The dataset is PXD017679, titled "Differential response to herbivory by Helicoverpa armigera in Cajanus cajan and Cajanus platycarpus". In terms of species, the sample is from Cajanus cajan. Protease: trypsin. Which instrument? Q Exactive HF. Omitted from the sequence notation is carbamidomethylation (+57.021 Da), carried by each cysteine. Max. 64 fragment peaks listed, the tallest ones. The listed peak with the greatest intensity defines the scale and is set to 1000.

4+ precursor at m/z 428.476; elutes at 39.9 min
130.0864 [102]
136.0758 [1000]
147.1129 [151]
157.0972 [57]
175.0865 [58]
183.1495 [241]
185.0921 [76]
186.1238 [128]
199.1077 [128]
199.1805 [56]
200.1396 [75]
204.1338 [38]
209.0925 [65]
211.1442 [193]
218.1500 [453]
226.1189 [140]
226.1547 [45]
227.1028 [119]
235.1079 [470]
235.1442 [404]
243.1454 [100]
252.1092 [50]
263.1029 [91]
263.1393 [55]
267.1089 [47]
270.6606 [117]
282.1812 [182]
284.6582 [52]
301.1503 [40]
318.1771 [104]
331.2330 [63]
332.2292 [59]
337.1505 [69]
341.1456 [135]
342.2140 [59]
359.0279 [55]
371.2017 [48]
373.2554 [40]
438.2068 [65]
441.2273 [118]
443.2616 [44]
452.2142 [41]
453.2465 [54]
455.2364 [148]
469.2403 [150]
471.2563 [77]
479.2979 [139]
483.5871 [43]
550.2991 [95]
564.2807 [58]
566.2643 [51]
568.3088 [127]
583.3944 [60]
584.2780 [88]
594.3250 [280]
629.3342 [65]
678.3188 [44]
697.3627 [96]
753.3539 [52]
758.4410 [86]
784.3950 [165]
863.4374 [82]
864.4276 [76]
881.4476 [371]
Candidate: VYPENKVPSLEHNGK (99%)
Calculated monoisotopic mass: 1709.8737 Da
Interpreted peaks: y1-NH3 (130.0864) | imm Y (136.0758) | y1 (147.1129) | y2-H2O (186.1238) | y2 (204.1338) | a2 (235.1442) | b2 (263.1393) | y3-NH3 (301.1503) | y3 (318.1771) | PEN internal (341.1456) | NKV internal (342.2140) | y4-NH3 (438.2068) | y8++ (441.2273) | y4 (455.2364) | PENK internal (469.2403) | ENKV internal (471.2563) | y13+++ (483.5871) | PSLEH internal (564.2807) | y5-H2O (566.2643) | PENKV internal (568.3088) | y5 (584.2780) | PSLEHN internal (678.3188) | y6 (697.3627) | y7 (784.3950) | y8-H2O (863.4374) | y8-NH3 (864.4276) | y8 (881.4476)